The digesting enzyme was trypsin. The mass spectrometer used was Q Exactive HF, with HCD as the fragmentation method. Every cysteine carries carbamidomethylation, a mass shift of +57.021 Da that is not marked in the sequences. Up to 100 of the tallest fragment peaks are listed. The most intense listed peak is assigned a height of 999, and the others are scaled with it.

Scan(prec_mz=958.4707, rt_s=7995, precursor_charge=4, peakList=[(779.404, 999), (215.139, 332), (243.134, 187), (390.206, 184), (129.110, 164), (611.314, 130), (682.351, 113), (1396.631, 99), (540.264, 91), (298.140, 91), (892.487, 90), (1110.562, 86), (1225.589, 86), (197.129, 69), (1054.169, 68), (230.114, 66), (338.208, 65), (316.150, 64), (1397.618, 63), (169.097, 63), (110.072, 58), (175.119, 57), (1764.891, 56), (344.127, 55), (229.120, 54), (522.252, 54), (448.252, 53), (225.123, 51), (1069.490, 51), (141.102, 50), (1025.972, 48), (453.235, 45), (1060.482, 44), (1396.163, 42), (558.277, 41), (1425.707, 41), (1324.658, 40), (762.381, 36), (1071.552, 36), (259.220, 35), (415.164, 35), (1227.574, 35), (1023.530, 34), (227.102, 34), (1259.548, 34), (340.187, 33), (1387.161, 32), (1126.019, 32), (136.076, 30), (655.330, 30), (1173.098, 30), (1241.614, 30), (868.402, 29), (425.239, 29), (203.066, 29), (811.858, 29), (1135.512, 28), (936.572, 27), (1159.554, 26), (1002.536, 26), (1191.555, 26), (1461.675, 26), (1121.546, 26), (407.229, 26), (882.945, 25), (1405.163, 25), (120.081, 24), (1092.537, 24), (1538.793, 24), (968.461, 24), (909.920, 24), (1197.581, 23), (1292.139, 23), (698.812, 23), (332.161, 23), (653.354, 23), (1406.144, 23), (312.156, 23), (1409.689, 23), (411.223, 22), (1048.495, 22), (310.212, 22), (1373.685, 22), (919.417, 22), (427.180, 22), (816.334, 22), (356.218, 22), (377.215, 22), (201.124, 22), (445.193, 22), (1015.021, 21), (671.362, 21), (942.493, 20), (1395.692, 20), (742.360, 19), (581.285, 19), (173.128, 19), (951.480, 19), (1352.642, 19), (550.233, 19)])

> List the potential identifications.
- ELLDSLPMDAYTHGCILHPELTVDSMIPAYATTR, probability 0.99

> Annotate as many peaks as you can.
imm H at 110.072, imm Y at 136.076, internal PA-CO at 141.102, internal PA at 169.097, internal SL-CO at 173.128, y1 at 175.119, internal SL at 201.124, internal DS at 203.066, a2 at 215.139, b2-H2O at 225.123, internal PE at 227.102, internal LD at 229.120, b2 at 243.134, internal LDS-H2O at 298.140, internal LDS at 316.150, internal PAY at 332.161, b3-H2O at 338.208, internal PEL at 340.187, internal PMD at 344.127, b3 at 356.218, y3 at 377.215, y7^2 at 390.206, internal PMDA at 415.164, y4 at 448.252, b4-H2O at 453.235, b5-H2O at 540.264, b5 at 558.277, y5 at 611.314, b6-H2O at 653.354, internal PELTVD at 655.330, b6 at 671.362, y6 at 682.351, y7-NH3 at 762.381, y7 at 779.404, y16^2 at 882.945, y8 at 892.487, y17^2 at 951.480, y9 at 1023.530, y28^3 at 1054.169, y10 at 1110.562, y11 at 1225.589, y22^2 at 1241.614, y23^2 at 1292.139, y12 at 1324.658, y13 at 1425.707, y14 at 1538.793, y16 at 1764.891